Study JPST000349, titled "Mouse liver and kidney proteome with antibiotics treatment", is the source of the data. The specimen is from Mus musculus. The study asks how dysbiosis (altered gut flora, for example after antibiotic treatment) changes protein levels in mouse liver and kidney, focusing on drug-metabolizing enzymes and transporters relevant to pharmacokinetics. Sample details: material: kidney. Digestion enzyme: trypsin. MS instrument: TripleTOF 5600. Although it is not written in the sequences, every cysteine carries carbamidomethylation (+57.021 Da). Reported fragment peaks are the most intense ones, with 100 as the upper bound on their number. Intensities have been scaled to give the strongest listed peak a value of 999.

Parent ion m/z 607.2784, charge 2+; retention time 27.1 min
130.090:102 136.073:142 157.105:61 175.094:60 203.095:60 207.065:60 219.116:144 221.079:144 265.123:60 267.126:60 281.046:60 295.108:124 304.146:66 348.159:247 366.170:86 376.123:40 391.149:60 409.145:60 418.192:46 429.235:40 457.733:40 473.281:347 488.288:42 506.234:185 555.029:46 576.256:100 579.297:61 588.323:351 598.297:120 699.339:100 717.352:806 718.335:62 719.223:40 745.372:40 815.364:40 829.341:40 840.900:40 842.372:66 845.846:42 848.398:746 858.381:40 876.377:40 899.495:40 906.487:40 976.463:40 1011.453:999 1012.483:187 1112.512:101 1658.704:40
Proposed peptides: {"TTYMEDGQIR": "99%"}
Modified residues: none
Calculated mass: 1212.5445 Da
Precursor error: -1.8 ppm
Intensity explained: 57%
Cleavages seen: 5 of 9
Taxon: Mus musculus
Precursor neutral mass: 1212.542 Da
Order not fixed by the main ion series: E5-D6, G7-R10
Fragment annotation: {"473.281": "y4", "717.352": "y6", "848.398": "y7", "1011.453": "y8", "506.234": "y8^2+", "1112.512": "y9", "366.170": "b3", "699.339": "y6-H2O", "348.159": "b3-H2O", "136.073": "imm(Y)"}